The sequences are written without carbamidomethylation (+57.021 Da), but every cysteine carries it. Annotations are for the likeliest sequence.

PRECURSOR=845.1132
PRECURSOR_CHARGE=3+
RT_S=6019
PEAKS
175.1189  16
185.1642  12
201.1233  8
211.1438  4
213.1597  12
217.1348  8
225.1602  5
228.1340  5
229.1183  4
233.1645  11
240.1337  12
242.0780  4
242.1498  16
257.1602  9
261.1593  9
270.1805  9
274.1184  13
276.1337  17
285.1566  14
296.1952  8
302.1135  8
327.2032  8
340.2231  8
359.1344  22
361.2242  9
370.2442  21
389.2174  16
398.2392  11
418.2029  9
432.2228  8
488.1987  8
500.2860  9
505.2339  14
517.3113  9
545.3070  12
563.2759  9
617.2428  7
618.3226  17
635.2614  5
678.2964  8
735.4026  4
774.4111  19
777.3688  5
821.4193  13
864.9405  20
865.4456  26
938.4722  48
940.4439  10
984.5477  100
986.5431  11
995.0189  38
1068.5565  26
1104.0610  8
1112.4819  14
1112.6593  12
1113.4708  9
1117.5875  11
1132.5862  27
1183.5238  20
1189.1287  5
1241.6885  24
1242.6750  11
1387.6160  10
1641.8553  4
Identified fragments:
175.1189	y1 +R
418.2029	y4 +GGE
505.2339	y5 +S
618.3226	y6 +L
774.4111	y8 +GV
984.5477	y10 +PI
1112.6593	y11 +K
1241.6885	y12 +E
735.4026	y14^2+ +EV
1641.8553	y16 +GD
821.4193	y16^2+
864.9405	y17^2+ +S
938.4722	y18^2+ +F
995.0189	y19^2+ +L
1068.5565	y20^2+ +F
1104.0610	y21^2+ +A
1132.5862	y22^2+ +G
1189.1287	y23^2+ +L
270.1805	b3 +GVL
327.2032	b4 +G
398.2392	b5 +A
545.3070	b6 +F
370.2442	a5
517.3113	a6
185.1642	int(VL-28)
201.1233	int(LS)
211.1438	int(PI)
213.1597	int(VL)
229.1183	int(EV)
233.1645	int(FL-28)
242.1498	int(LGA)
261.1593	int(FL)
276.1337	int(GAF)
389.2174	int(LGAF)
865.4456	y17^2+ M+1
Candidates, best first:
1. GVLGAFLFSGDEVEKPIGVLSGGER (firm, 99%)
Monoisotopic mass: 2532.3224 Da
Intensity explained: 68%
Taxon: Myxococcus xanthus
Neutral mass: 2532.318 Da
Stretches of unproven order: G1-V2, G10-D11, E12-V13, P16-I17, G18-V19, G22-E24

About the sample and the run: Sample source (organism): Myxococcus xanthus DK 1622. Cells lysed in 2% SLS at 95 °C, reduced (TCEP), alkylated (iodoacetamide), acetone precipitated, trypsin digested, C18 desalted; nanoLC C18 120 min gradient on Q Exactive Plus, data-dependent MS/MS, label-free quantification (iBAQ). Conditions of this sample: strain: DK1622 derivative. The protease here was trypsin.